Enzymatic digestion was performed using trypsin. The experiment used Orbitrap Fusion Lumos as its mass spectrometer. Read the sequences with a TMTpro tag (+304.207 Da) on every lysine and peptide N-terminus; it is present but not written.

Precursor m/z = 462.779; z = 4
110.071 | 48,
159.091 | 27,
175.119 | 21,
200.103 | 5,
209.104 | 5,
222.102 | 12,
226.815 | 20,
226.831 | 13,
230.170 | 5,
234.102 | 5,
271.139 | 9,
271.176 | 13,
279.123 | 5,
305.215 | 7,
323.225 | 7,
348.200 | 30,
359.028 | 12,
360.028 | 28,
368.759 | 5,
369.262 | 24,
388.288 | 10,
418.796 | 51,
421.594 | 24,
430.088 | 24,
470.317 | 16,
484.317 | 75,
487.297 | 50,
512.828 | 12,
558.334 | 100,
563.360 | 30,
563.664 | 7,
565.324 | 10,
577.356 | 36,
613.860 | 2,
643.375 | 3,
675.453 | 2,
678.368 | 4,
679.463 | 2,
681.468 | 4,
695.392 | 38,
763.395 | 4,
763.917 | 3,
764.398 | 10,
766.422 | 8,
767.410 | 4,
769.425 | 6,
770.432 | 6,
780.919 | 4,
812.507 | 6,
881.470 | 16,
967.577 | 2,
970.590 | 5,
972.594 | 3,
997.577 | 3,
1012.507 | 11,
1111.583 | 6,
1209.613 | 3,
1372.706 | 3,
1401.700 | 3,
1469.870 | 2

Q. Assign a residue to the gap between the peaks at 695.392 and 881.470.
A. gap=186.078; residue=tryptophan (W); residue mass=186.079

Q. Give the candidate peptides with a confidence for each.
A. {"KVMWHAAQIR": "99%"}

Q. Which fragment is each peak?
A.
175.119: y1
487.297: y4
558.334: y5
695.392: y6
348.200: y6^2
881.470: y7
1012.507: y8
1111.583: y9
369.262: b1^2
418.796: b2^2
484.317: b3^2
577.356: b4^2
271.176: y2-NH3
678.368: y6-NH3
200.103: int. AQ
209.104: int. HA
271.139: int. AAQ
110.071: H immonium
159.091: W immonium
305.215: intact tag

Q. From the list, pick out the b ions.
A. b1, b2, b3 and b4.

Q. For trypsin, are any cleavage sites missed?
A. Missed cleavage count: 1; located after K1.

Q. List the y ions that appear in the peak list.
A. y1, y4, y5, y6, y7, y8 and y9.

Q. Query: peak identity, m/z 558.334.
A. m/z 558.334 is assigned as y5, that is, the last 5 residues (AAQIR), charge 1+.